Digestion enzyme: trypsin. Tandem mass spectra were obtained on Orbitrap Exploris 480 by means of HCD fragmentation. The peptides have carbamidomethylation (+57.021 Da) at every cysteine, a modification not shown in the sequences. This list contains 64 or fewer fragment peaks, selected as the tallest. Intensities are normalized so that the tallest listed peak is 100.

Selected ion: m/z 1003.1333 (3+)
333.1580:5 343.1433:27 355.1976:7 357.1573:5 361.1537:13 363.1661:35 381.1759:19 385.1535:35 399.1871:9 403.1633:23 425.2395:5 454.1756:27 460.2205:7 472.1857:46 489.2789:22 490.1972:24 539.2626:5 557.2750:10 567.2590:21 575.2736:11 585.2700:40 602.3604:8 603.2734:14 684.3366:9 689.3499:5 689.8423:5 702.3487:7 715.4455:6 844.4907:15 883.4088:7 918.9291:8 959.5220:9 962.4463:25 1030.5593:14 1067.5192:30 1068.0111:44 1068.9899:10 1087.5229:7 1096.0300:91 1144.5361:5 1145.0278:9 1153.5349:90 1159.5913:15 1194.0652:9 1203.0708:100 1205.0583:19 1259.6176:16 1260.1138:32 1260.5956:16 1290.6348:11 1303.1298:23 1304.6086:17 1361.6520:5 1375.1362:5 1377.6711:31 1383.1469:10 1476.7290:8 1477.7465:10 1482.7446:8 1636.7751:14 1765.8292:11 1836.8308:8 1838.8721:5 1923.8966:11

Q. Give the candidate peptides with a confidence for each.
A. EICSIVDGPISAECVSMEADELIKEGR
Reliability: good
Could also be: none

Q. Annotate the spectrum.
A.
m/z 343.1433: int(ICS-H2O)
m/z 355.1976: int(GPIS)
m/z 361.1537: int(ICS)
m/z 385.1535: b3-H2O
m/z 403.1633: b3
m/z 460.2205: int(CSIV)
m/z 472.1857: b4-H2O
m/z 489.2789: y4
m/z 490.1972: b4
m/z 585.2700: b5-H2O
m/z 602.3604: y5
m/z 603.2734: b5
m/z 684.3366: b6-H2O
m/z 689.3499: y12^2
m/z 702.3487: b6
m/z 715.4455: y6
m/z 844.4907: y7
m/z 883.4088: y15^2
m/z 918.9291: y16^2
m/z 959.5220: y8
m/z 962.4463: y17^2
m/z 1030.5593: y9
m/z 1067.5192: y19^2
m/z 1087.5229: y20-NH3^2
m/z 1096.0300: y20^2
m/z 1144.5361: y21-H2O^2
m/z 1145.0278: y21-NH3^2
m/z 1153.5349: y21^2
m/z 1159.5913: y10
m/z 1194.0652: y22-H2O^2
m/z 1203.0708: y22^2
m/z 1259.6176: y23^2
m/z 1260.1138: y23^2 13C
m/z 1290.6348: y11
m/z 1303.1298: y24^2
m/z 1377.6711: y12
m/z 1383.1469: y25^2
m/z 1476.7290: y13
m/z 1636.7751: y14
m/z 1765.8292: y15
m/z 1836.8308: y16
m/z 1923.8966: y17

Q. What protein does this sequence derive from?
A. Probable transaldolase (tal, Q1CZW4), residues 45 to 71.

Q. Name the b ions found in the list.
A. b3, b4, b5 and b6.

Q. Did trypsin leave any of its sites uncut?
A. Yes, 1: after K24.